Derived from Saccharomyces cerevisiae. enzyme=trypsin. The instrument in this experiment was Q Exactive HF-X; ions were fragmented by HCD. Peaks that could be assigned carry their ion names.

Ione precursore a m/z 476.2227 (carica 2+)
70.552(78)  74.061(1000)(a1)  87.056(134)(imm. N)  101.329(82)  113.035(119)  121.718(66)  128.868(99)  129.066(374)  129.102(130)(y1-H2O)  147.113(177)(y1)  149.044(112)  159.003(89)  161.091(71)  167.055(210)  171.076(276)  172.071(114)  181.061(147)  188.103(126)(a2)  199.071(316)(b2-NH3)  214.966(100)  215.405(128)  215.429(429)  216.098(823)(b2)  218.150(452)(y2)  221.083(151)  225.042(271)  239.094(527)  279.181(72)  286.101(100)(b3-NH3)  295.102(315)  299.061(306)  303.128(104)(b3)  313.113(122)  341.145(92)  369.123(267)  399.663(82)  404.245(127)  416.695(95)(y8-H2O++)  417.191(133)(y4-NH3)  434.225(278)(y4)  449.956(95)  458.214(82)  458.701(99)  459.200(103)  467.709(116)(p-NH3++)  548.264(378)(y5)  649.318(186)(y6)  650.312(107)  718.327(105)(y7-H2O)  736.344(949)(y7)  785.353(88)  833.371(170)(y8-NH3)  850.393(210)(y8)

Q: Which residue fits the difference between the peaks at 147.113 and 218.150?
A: The gap amounts to 71.037; the matching residue is alanine (A) at residue mass 71.037.

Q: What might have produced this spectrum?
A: TNSTNSEAK, 99%

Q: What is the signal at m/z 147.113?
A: That's y1 at m/z 147.113, in other words the last residue (K), charge 1+.

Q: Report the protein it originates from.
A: 5'-3'-exonuclease (EXO1, A6ZNN7), residues 379 to 387.